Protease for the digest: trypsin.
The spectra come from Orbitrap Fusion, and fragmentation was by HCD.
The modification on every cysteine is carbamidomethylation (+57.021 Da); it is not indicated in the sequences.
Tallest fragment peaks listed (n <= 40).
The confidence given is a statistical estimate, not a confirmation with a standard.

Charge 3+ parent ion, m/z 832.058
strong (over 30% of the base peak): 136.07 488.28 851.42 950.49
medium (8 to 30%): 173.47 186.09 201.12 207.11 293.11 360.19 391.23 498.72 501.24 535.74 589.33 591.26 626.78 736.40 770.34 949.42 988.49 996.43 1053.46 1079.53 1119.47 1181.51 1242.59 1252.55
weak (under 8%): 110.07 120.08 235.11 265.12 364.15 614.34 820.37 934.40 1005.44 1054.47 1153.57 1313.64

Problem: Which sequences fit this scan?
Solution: {"VTYHPDGPEGQAYEVDFTPPFK": "very high"}

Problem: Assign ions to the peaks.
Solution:
391.23,y3
488.28,y4
589.33,y5
736.40,y6
851.42,y7
950.49,y8
1079.53,y9
1242.59,y10
1313.64,y11
201.12,b2
501.24,b4
770.34,b7
996.43,b9
498.72,b9^2+
1053.46,b10
1181.51,b11
591.26,b11^2+
1252.55,b12
626.78,b12^2+
360.19,y6-NH3^2+
186.09,GQ internal
207.11,AY-CO internal
235.11,AY internal
265.12,TY internal
293.11,YE internal
364.15,AYE internal
110.07,immonium H
120.08,immonium F
136.07,immonium Y

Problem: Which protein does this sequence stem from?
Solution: Lysine--tRNA ligase (H4Q32_000966, A0ABQ8MH29), residues 394 to 415.

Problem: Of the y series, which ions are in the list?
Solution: y3, y4, y5, y6, y7, y8, y9, y10 and y11.

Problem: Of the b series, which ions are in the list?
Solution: b2, b4, b7, b9, b10, b11 and b12.